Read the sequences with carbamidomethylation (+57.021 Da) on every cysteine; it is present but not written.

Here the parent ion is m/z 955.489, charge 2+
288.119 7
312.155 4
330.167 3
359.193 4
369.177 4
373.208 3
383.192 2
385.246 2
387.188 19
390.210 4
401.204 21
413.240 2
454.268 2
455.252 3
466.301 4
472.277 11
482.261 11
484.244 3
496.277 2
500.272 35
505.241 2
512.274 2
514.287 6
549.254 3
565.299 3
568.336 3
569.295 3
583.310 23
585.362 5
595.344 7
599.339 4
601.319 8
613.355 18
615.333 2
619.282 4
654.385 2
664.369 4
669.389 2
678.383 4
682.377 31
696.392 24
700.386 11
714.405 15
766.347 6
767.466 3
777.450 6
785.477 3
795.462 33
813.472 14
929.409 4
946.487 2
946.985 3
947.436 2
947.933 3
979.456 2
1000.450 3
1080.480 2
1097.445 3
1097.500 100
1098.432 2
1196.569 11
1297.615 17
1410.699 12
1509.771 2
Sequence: ISEAVITVPAYFNDSQR
Estimated probability: 0.99
Also possible: none found
PTMs: none | Chemical formula: C85H132N22O28 | Intensity explained: 73% | Bond coverage: 12 of 16 | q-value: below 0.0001 | Neutral mass: 1908.963 Da | Order not shown by the fragments: I1-E3, S15-R17
Peak labels:
| m/z | ion |
|---|---|
| 288.119 | internal-SEA |
| 312.155 | b_3-H2O+ |
| 330.167 | b_3+ |
| 373.208 | a_4+ |
| 383.192 | b_4-H2O+ |
| 385.246 | internal-AVIT |
| 387.188 | internal-SEAV |
| 390.210 | y_3+ |
| 401.204 | b_4+ |
| 413.240 | internal-EAVI |
| 472.277 | a_5+ |
| 482.261 | b_5-H2O+ |
| 500.272 | b_5+ |
| 505.241 | y_4+ |
| 549.254 | y_9++ |
| 585.362 | a_6+ |
| 595.344 | b_6-H2O+ |
| 613.355 | b_6+ |
| 619.282 | y_5+ |
| 696.392 | b_7-H2O+ |
| 714.405 | b_7+ |
| 766.347 | y_6+ |
| 785.477 | a_8+ |
| 795.462 | b_8-H2O+ |
| 813.472 | b_8+ |
| 929.409 | y_7+ |
| 946.487 | precursor-H2O++ |
| 946.985 | precursor-H2O++ M+1 |
| 1000.450 | y_8+ |
| 1080.480 | y_9-NH3+ |
| 1097.500 | y_9+ |
| 1196.569 | y_10+ |
| 1297.615 | y_11+ |
| 1410.699 | y_12+ |
| 1509.771 | y_13+ |

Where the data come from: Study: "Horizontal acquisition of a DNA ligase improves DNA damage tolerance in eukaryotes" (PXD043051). Species of origin: Adineta vaga. Sample conditions: material: whole animal soluble protein extract. The enzyme used for digestion was trypsin. For these measurements the instrument was timsTOF Pro.